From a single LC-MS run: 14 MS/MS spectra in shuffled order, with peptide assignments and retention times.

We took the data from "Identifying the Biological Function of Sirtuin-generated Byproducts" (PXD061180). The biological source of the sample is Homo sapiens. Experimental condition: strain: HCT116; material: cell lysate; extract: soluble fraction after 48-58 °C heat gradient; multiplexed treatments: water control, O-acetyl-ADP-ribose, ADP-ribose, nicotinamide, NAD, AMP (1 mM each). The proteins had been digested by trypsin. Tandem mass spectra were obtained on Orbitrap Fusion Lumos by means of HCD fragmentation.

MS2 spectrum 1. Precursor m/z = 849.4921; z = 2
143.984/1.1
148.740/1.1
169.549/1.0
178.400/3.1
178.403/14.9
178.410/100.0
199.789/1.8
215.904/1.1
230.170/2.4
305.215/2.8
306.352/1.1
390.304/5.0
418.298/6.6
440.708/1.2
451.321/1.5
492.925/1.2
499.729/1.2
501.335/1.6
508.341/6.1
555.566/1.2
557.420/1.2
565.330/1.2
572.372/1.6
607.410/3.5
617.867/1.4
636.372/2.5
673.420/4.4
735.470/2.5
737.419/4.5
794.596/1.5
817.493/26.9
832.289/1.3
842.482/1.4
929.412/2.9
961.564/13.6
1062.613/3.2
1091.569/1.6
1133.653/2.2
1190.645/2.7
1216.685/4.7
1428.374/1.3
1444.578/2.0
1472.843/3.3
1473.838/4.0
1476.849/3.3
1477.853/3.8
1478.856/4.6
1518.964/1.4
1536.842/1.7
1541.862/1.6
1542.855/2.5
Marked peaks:
* 817.493 = precursor-CH4SO++
* 961.564 = y6
* 418.298 = b1
* 508.341 = y2
* 390.304 = a1
* 1216.685 = y9-CH4SO
* 737.419 = b4
* 673.420 = b4-CH4SO
* 607.410 = y3
* 1062.613 = y7
* 305.215 = whole tag
* 1190.645 = b8
* 636.372 = b3
* 735.470 = y4
* 1133.653 = y8
* 572.372 = b3-CH4SO
* 501.335 = b2-CH4SO
* 1091.569 = b7
* 451.321 = y1
* 565.330 = b2
Putative peptide: (tmtpro)-IM(ox)ATPEQVGK(tmtpro)
Reliability: confident
Not ruled out: none
tR = 21.0 min

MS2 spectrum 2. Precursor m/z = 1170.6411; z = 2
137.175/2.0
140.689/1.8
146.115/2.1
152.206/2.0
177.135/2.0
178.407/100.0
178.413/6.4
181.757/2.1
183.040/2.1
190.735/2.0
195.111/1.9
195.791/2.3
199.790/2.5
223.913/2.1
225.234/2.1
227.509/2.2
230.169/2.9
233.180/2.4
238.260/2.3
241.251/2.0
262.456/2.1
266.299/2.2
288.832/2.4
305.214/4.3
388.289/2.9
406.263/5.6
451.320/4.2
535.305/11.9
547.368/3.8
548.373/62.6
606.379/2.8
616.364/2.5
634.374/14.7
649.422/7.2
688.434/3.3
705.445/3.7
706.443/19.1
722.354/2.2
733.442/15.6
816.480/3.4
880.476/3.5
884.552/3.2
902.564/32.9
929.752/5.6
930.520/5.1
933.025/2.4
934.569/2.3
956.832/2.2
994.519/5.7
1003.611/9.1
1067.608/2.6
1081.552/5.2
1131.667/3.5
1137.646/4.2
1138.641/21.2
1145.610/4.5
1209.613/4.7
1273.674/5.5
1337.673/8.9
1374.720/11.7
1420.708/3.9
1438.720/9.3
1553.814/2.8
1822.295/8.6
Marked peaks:
* 548.373 = y2
* 902.564 = y6
* 1138.641 = precursor-CH4SO++
* 706.443 = y4
* 733.442 = b4
* 634.374 = b3
* 535.305 = b2
* 1374.720 = b10-CH4SO
* 1438.720 = b10
* 1003.611 = y7
* 1337.673 = b9
* 649.422 = y3
* 994.519 = b6
* 406.263 = b1
* 1273.674 = b9-CH4SO
* 1081.552 = b7
* 930.520 = b6-CH4SO
* 1209.613 = b8
* 1145.610 = b8-CH4SO
* 305.214 = whole tag
* 451.320 = y1
* 1420.708 = b10-H2O
* 705.445 = a4
* 1131.667 = y8
* 880.476 = b5
* 816.480 = b5-CH4SO
* 688.434 = y4-H2O
* 884.552 = y6-H2O
* 606.379 = a3
* 616.364 = b3-H2O
Putative peptide: (tmtpro)-TEVVM(ox)NSQQTPVGTPK(tmtpro)
Reliability: confident
Not ruled out: none
tR = 19.2 min

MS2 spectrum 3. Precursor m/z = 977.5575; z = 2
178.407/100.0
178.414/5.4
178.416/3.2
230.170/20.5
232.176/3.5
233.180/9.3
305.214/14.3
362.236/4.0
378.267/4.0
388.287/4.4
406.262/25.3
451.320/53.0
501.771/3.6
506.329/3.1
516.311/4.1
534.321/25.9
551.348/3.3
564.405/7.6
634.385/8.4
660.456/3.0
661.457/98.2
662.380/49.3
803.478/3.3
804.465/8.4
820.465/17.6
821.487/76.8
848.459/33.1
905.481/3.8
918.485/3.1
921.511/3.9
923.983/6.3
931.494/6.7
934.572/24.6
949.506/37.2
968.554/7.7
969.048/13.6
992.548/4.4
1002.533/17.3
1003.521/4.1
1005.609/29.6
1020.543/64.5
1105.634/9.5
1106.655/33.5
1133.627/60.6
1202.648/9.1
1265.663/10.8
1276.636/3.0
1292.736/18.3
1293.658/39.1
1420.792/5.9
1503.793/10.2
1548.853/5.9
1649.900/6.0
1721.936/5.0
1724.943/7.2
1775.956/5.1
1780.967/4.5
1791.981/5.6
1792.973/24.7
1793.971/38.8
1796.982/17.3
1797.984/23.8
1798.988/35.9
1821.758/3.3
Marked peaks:
* 661.457 = y3
* 821.487 = y4
* 1020.543 = b6
* 1133.627 = b7
* 451.320 = y1
* 662.380 = b3
* 1293.658 = b8
* 949.506 = b5
* 1106.655 = y7
* 848.459 = b4
* 1005.609 = y6
* 534.321 = b2
* 406.262 = b1
* 934.572 = y5
* 1292.736 = y8
* 820.465 = a4
* 1002.533 = b6-H2O
* 305.214 = whole tag
* 969.048 = precursor-NH3++
* 1265.663 = a8
* 1503.793 = b10
* 1105.634 = a7
* 804.465 = y4-NH3
* 634.385 = a3
* 968.554 = precursor-H2O++
* 564.405 = y2
* 931.494 = b5-H2O
* 1548.853 = y10
* 1420.792 = y9
* 992.548 = a6
* 516.311 = b2-H2O
* 1003.521 = b6-NH3
* 378.267 = a1
* 921.511 = a5
* 803.478 = y4-H2O
* 506.329 = a2
* 1276.636 = b8-NH3
Putative peptide: (tmtpro)-TQQWTAIC(cam)PLK(tmtpro)
Reliability: confident
Not ruled out: none
tR = 58.8 min

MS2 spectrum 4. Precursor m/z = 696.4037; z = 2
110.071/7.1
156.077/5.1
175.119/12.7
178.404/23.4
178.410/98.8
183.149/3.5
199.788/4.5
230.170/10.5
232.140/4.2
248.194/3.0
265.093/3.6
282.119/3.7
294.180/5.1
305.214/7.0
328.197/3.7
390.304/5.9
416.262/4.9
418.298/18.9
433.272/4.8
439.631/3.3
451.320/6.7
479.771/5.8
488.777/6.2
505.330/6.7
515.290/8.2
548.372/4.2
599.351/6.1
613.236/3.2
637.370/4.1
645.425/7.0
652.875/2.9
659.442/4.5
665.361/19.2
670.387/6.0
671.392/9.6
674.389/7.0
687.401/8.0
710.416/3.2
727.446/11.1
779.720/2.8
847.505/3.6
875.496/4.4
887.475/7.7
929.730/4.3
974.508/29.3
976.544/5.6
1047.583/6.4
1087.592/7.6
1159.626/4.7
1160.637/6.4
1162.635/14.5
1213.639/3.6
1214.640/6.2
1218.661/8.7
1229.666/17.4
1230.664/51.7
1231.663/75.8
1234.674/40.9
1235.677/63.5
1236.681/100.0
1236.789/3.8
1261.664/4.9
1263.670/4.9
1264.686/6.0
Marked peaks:
* 974.508 = y9
* 665.361 = b3
* 418.298 = b1
* 175.119 = y1
* 727.446 = y7
* 687.401 = precursor-H2O++
* 887.475 = y8
* 305.214 = whole tag
* 505.330 = b2
* 1047.583 = b7
* 390.304 = a1
* 976.544 = b6
* 416.262 = y4
* 875.496 = b5
* 232.140 = y2
* 637.370 = a3
* 328.197 = y3-NH3
* 847.505 = a5
* 710.416 = y7-NH3
Putative peptide: (tmtpro)-LSC(cam)PITALGR
Reliability: confident
Not ruled out: none
tR = 44.9 min

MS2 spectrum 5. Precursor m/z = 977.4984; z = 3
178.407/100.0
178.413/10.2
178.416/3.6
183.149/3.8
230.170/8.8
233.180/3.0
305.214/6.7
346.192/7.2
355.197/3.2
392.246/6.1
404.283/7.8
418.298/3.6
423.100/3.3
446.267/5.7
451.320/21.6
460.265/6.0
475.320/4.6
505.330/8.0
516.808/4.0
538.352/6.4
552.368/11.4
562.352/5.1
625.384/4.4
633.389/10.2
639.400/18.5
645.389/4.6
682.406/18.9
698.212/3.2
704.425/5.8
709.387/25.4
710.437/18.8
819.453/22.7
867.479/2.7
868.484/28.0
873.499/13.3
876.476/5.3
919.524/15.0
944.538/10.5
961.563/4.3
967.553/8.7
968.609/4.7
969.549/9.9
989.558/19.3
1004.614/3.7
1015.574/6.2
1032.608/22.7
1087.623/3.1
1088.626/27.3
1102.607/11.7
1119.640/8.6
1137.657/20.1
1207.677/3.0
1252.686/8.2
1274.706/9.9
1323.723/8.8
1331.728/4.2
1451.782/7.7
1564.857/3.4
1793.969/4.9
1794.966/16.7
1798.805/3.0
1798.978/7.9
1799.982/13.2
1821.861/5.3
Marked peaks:
* 709.387 = b4
* 1032.608 = b7
* 451.320 = y1
* 710.437 = y4
* 639.400 = y3
* 919.524 = b6
* 873.499 = y5
* 1102.607 = y8
* 552.368 = y2
* 944.538 = y6
* 1119.640 = b8
* 404.283 = b1
* 305.214 = whole tag
* 1015.574 = y7
* 562.352 = b3
* 968.609 = b7-CH4SO
* 645.389 = b4-CH4SO
* 475.320 = b2
* 1004.614 = a7
* 423.100 = internal C(cam)DM(ox)
Putative peptide: (tmtpro)-VASM(ox)PLISSTC(cam)DM(ox)VSAAYASTK(tmtpro)
Reliability: confident
Not ruled out: none
tR = 56.6 min

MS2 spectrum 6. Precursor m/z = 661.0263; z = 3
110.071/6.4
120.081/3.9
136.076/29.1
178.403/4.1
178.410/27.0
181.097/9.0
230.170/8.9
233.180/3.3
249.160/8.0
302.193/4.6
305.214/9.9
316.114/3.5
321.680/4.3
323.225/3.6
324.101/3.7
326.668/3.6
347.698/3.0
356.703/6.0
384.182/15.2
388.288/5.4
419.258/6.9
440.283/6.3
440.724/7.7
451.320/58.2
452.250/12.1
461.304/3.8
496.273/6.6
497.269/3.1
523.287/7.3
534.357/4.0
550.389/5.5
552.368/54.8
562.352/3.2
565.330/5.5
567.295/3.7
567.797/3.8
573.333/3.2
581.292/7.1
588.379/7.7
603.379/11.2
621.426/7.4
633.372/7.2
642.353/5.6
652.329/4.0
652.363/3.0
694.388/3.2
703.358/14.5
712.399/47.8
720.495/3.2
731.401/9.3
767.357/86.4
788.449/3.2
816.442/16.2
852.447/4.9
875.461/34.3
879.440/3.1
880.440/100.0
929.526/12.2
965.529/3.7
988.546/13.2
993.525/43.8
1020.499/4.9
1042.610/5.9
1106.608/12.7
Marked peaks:
* 880.440 = b5
* 767.357 = b4
* 451.320 = y1
* 552.368 = y2
* 712.399 = y3
* 993.525 = b6
* 875.461 = y4
* 136.076 = immonium Y
* 816.442 = b5-CH4SO
* 703.358 = b4-CH4SO
* 988.546 = y5
* 1106.608 = b7
* 929.526 = b6-CH4SO
* 452.250 = b1
* 305.214 = whole tag
* 523.287 = b2
* 356.703 = y3++
* 1042.610 = b7-CH4SO
* 852.447 = a5
* 534.357 = y2-H2O
* 652.329 = b3
* 324.101 = internal YC(cam)
* 965.529 = a6
* 316.114 = internal AED
* 694.388 = y3-H2O
* 347.698 = y3-H2O++
Putative peptide: (tmtpro)-M(ox)AEDLILYC(cam)TK(tmtpro)
Reliability: confident
Not ruled out: none
tR = 57.8 min

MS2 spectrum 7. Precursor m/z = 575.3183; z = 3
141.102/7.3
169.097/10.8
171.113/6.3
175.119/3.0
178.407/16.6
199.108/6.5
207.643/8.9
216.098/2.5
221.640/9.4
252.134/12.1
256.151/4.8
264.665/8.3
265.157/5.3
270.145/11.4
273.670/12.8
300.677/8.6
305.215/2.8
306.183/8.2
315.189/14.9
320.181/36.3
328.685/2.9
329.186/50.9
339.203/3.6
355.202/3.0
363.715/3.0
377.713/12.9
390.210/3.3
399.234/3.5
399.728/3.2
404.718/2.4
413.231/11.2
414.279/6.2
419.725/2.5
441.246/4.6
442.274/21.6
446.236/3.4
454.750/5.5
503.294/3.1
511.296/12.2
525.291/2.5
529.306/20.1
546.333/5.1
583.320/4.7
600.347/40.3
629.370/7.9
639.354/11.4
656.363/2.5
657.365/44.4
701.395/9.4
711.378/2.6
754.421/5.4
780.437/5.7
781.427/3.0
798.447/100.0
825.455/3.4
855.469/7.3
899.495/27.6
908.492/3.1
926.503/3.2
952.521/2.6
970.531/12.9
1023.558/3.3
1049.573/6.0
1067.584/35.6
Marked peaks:
* 798.447 = y7
* 329.186 = b3++
* 657.365 = b3
* 600.347 = y5
* 320.181 = b3-H2O++
* 1067.584 = y10
* 899.495 = y8
* 442.274 = b1
* 529.306 = b2
* 377.713 = b4++
* 970.531 = y9
* 511.296 = b2-H2O
* 252.134 = internal PAT-H2O
* 270.145 = internal PAT
* 639.354 = b3-H2O
* 413.231 = b5++
* 169.097 = internal PA
* 221.640 = b1++
* 701.395 = y6
* 300.677 = y5++
* 629.370 = a3
* 141.102 = internal PA-CO
* 199.108 = internal TP
* 171.113 = internal TP-CO
* 414.279 = a1
* 1049.573 = y10-H2O
* 780.437 = y7-H2O
* 454.750 = b6-H2O++
* 754.421 = b4
* 265.157 = b2++
* 256.151 = b2-H2O++
* 583.320 = y5-NH3
* 441.246 = y8-H2O++
* 339.203 = internal PLQ
* 825.455 = b5
* 390.210 = y3
* 1023.558 = b7
* 926.503 = b6
* 399.728 = y7++
* 908.492 = b6-H2O
* 503.294 = y4
* 781.427 = y7-NH3
* 175.119 = y1
* 305.215 = whole tag
* 952.521 = y9-H2O
* 216.098 = internal SQ
* 525.291 = y10-H2O++
* 404.718 = b5-NH3++
Putative peptide: (tmtpro)-HSQPATPTPLQSR
Reliability: confident
Not ruled out: none
tR = 10.7 min

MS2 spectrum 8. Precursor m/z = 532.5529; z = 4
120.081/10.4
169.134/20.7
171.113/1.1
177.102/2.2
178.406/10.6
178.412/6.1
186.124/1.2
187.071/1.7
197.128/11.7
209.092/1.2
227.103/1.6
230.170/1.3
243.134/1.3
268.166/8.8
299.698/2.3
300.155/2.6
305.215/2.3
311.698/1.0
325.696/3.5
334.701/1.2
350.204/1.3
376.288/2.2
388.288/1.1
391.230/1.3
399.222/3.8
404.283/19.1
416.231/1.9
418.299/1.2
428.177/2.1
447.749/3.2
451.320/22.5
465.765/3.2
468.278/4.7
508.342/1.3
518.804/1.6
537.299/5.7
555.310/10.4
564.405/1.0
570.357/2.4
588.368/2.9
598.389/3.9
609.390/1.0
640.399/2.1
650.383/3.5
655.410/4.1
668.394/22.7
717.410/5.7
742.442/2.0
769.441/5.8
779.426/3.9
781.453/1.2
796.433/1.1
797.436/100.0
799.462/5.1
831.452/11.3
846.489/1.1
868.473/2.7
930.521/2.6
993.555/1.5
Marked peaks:
* 451.320 = y1
* 404.283 = b1
* 831.452 = b5
* 120.081 = immonium F
* 717.410 = b4
* 799.462 = y5
* 655.410 = y3
* 598.389 = y2
* 399.222 = internal VLGE
* 588.368 = b3
* 300.155 = internal LGE
* 930.521 = b6
* 570.357 = b3-H2O
* 305.215 = whole tag
* 299.698 = y2++
* 376.288 = a1
* 428.177 = internal PSEN
* 742.442 = y4
* 391.230 = y5-H2O++
* 781.453 = y5-H2O
Putative peptide: (tmtpro)-VPSENVLGEVGSGFK(tmtpro)
Reliability: confident
Not ruled out: none
tR = 72.6 min

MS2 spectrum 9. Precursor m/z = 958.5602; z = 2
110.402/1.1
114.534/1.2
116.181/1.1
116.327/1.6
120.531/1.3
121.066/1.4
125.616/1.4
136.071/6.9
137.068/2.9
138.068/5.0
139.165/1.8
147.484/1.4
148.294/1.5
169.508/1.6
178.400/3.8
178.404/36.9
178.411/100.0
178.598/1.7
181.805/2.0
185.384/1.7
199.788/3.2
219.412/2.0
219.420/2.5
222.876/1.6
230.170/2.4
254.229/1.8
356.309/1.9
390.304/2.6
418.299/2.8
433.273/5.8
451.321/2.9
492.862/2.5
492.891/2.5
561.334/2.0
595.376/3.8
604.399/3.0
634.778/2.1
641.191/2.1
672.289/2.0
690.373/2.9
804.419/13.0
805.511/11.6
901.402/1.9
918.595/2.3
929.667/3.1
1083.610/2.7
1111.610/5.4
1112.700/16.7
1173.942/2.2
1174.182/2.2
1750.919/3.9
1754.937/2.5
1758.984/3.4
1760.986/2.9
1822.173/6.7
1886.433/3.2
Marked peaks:
* 1112.700 = y8
* 804.419 = b4
* 805.511 = y5
* 433.273 = b1
* 1111.610 = b7
* 595.376 = y3
* 690.373 = b3
* 451.321 = y1
* 1083.610 = a7
* 918.595 = y6
* 561.334 = b2
Putative peptide: (tmtpro)-QQENPPLPLGSK(tmtpro)
Reliability: confident
Not ruled out: none
tR = 38.1 min

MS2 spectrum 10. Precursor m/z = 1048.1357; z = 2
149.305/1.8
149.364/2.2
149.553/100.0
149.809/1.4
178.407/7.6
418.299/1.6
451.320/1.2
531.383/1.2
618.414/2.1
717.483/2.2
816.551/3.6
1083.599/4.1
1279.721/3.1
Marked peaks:
* 1083.599 = y7
* 816.551 = b5
* 1279.721 = y9
* 717.483 = b4
* 618.414 = b3
* 418.299 = b1
* 451.320 = y1
* 531.383 = b2
Putative peptide: (tmtpro)-LLSVVPVPEGYSVK(tmtpro)
Reliability: fairly confident
Not ruled out: none
tR = 84.3 min

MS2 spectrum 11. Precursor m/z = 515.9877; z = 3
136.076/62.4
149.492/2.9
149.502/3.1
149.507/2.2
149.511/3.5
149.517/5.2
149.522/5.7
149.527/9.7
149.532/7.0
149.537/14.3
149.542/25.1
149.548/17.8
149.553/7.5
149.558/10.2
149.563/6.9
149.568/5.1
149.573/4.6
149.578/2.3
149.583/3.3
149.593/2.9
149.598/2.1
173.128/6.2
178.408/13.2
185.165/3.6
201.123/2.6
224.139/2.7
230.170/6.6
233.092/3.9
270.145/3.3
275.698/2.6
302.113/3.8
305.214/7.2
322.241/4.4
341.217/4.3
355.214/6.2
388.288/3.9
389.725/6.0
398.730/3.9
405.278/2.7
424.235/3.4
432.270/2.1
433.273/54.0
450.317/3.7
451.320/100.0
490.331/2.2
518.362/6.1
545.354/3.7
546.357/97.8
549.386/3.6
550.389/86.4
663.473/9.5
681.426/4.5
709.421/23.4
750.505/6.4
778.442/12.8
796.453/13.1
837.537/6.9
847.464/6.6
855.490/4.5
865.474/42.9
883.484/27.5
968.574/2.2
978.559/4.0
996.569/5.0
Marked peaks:
* 451.320 = y1
* 546.357 = b2
* 550.389 = y2
* 136.076 = immonium Y
* 433.273 = b1
* 865.474 = b5-H2O
* 883.484 = b5
* 709.421 = b3
* 796.453 = b4
* 778.442 = b4-H2O
* 663.473 = y3
* 305.214 = whole tag
* 837.537 = y5
* 750.505 = y4
* 173.128 = internal SL-CO
* 518.362 = a2
* 996.569 = b6
* 855.490 = a5
* 681.426 = a3
* 978.559 = b6-H2O
* 405.278 = a1
* 201.123 = internal SL
* 275.698 = y2++
* 968.574 = a6
Putative peptide: (tmtpro)-QLYSSLVK(tmtpro)
Reliability: confident
Not ruled out: none
tR = 46.9 min

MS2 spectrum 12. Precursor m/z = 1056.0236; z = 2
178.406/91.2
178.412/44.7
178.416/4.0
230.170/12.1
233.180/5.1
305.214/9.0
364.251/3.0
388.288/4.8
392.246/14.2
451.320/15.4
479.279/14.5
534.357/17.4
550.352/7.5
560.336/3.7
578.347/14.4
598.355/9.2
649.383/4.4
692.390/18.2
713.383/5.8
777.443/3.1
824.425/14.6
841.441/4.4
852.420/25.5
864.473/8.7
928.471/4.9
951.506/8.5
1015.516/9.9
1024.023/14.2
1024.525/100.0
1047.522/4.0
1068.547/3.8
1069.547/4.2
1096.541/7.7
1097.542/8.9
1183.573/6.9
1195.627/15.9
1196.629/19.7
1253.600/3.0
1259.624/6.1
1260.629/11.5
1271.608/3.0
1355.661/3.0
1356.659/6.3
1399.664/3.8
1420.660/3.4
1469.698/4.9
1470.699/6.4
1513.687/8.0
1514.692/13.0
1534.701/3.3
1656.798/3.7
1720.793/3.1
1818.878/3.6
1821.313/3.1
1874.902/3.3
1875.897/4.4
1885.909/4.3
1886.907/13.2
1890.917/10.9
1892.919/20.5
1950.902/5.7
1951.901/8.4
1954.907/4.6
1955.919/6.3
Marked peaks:
* 852.420 = b5
* 1196.629 = y8-CH4SO M+1
* 692.390 = b4
* 534.357 = y2-CH4SO
* 1195.627 = y8-CH4SO
* 451.320 = y1
* 824.425 = a5
* 479.279 = b2
* 578.347 = b3
* 1024.023 = precursor-CH4SO++
* 392.246 = b1
* 1514.692 = b11 M+1
* 598.355 = y2
* 305.214 = whole tag
* 1097.542 = b7 M+1
* 864.473 = y5-CH4SO
* 951.506 = y6-CH4SO
* 1513.687 = b11
* 1096.541 = b7
* 550.352 = a3
* 1183.573 = b8
* 1470.699 = y10-CH4SO M+1
* 1259.624 = y8
* 713.383 = y3
* 1469.698 = y10-CH4SO
* 928.471 = y5
* 841.441 = y4
* 649.383 = y3-CH4SO
* 1069.547 = a7 M+1
* 1068.547 = a7
* 560.336 = b3-H2O
* 777.443 = y4-CH4SO
* 1355.661 = y9-CH4SO
* 364.251 = a1
Putative peptide: (tmtpro)-SSVNC(cam)PFSSQDM(ox)K(tmtpro)
Reliability: confident
Not ruled out: none
tR = 17.2 min

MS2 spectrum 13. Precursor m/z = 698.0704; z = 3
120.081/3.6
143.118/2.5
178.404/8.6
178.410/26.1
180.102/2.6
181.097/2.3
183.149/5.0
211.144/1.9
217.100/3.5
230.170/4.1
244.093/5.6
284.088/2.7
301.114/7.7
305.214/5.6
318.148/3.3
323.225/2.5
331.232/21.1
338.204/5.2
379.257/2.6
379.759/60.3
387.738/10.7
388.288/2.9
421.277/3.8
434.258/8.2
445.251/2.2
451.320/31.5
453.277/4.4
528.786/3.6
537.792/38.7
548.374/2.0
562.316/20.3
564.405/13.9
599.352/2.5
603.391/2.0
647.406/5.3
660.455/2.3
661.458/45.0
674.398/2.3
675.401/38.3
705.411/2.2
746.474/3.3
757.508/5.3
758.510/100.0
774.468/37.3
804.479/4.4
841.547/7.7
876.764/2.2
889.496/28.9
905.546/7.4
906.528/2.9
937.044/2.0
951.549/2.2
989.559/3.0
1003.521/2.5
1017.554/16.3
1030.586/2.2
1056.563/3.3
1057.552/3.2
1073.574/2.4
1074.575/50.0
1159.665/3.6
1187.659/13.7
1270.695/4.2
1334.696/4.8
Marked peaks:
* 758.510 = y4
* 379.759 = y4++
* 1074.575 = b7
* 661.458 = y3
* 675.401 = b3
* 774.468 = b4
* 451.320 = y1
* 889.496 = b5
* 331.232 = y3++
* 562.316 = b2
* 1017.554 = b6
* 564.405 = y2
* 1187.659 = b8
* 434.258 = b1
* 841.547 = y5-CH4SO
* 301.114 = internal DQG
* 905.546 = y5
* 244.093 = internal DQ
* 305.214 = whole tag
* 647.406 = a3
* 183.149 = internal PL-CO
* 1334.696 = b9
* 453.277 = y5++
* 1270.695 = b9-CH4SO
* 421.277 = y5-CH4SO++
* 1159.665 = a8
* 318.148 = internal GIM(ox)
* 746.474 = a4
* 1056.563 = b7-H2O
* 1057.552 = b7-NH3
* 989.559 = a6
* 211.144 = internal PL
Putative peptide: (tmtpro)-EQLVDQGIM(ox)PPLK(tmtpro)
Reliability: confident
Not ruled out: none
tR = 56.7 min

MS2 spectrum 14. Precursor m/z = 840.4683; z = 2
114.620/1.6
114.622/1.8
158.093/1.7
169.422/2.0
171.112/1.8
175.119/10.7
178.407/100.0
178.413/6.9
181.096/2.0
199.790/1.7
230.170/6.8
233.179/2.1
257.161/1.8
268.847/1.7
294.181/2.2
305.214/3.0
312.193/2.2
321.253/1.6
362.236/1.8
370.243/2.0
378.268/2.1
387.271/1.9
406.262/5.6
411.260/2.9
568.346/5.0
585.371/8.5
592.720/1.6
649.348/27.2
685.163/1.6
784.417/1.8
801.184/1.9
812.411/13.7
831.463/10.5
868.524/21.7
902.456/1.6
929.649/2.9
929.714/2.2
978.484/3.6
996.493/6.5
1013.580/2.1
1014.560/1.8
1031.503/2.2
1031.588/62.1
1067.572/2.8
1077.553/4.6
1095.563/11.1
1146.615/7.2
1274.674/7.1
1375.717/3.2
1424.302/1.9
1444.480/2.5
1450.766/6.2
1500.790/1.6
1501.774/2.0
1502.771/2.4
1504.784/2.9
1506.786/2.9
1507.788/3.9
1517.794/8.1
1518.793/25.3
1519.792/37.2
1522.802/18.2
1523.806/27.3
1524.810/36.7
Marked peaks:
* 1031.588 = y9
* 649.348 = b3
* 868.524 = y8
* 812.411 = b4
* 1095.563 = b7
* 175.119 = y1
* 831.463 = precursor-H2O++
* 585.371 = y5
* 1146.615 = y10
* 1274.674 = y11
* 996.493 = b6
* 406.262 = b1
* 568.346 = y5-NH3
* 1077.553 = b7-H2O
* 978.484 = b6-H2O
* 305.214 = whole tag
* 411.260 = internal VPTL
* 1067.572 = a7
* 312.193 = internal PTL
* 294.181 = internal PTL-H2O
* 378.268 = a1
* 1013.580 = y9-H2O
* 370.243 = y3-NH3
* 387.271 = y3
* 257.161 = y2-NH3
* 1014.560 = y9-NH3
* 784.417 = a4
* 158.093 = y1-NH3
Putative peptide: (tmtpro)-TQDYPSVPTLVR
Reliability: confident
Not ruled out: none
tR = 44.1 min